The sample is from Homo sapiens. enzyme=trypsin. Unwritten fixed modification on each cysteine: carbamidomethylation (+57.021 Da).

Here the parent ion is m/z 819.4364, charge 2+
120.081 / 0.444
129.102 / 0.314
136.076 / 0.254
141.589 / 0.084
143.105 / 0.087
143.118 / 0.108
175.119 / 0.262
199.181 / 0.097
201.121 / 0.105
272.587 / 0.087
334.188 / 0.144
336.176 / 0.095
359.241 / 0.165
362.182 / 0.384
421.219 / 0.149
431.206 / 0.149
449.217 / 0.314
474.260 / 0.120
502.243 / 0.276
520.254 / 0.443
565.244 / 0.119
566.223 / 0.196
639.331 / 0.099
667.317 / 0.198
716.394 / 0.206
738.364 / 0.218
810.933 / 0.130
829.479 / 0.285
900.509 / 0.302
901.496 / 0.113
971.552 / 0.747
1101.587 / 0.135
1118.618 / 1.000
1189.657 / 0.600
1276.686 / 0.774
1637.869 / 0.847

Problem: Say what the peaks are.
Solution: {"y1": 175.119, "y3": 359.241, "y4": 474.260, "y6": 716.394, "y7": 829.479, "y8": 900.509, "y9": 971.552, "y10": 1118.618, "y11": 1189.657, "y12": 1276.686, "b3": 362.182, "b4": 449.217, "b5": 520.254, "b6": 667.317, "b7": 738.364, "y10-NH3": 1101.587, "b4-H2O": 431.206, "b5-H2O": 502.243, "a3": 334.188, "a4": 421.219, "prec-NH3²⁺": 810.933, "prec": 1637.869, "imm. F": 120.081}

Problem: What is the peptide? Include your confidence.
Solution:
  [-17.0265]-QLHSAFAALLEDALR 0.99

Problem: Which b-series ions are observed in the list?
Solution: b3, b4, b5, b6 and b7.

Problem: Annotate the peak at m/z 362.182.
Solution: Peak at m/z 362.182, assigned b3: the first 3 residues (QLH), charge 1+.

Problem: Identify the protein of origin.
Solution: Multimerin-2 (MMRN2, Q9H8L6), residues 591 to 605.

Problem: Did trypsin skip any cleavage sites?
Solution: Count: 0.